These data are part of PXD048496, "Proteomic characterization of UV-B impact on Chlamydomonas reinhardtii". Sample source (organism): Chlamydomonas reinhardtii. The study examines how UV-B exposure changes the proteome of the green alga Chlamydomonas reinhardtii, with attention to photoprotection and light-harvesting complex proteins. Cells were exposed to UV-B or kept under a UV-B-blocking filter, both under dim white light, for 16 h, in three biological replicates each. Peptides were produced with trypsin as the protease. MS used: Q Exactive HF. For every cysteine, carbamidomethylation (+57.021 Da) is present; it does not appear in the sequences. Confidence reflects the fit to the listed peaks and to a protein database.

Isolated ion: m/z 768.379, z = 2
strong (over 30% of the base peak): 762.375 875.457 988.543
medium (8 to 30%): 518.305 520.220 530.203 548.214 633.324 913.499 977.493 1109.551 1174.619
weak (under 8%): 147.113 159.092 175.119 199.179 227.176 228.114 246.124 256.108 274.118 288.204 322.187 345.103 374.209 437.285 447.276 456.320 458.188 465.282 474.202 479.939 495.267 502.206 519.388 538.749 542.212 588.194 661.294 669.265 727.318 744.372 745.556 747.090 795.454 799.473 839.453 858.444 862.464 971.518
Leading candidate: [-17.0265]-QYSWLLEDTKNR
Confidence: 99%
Molecular formula: C69H102N18O22
Monoisotopic mass: 1534.7416 Da
Explained intensity: 75%
Species: Chlamydomonas reinhardtii
Neutral mass: 1534.743 Da
Matched peaks:
  159.092 Imm-W
  175.119 y1
  199.179 int LL-CO
  227.176 int LL
  246.124 int SW-CO
  256.108 int SW-H2O
  274.118 int SW
  345.103 b3-NH3
  518.305 y4
  520.220 a4
  530.203 b4-H2O
  548.214 b4
  633.324 y5
  661.294 b5
  744.372 y6-H2O
  762.375 y6
  875.457 y7
  971.518 y8-NH3
  988.543 y8
  1174.619 y9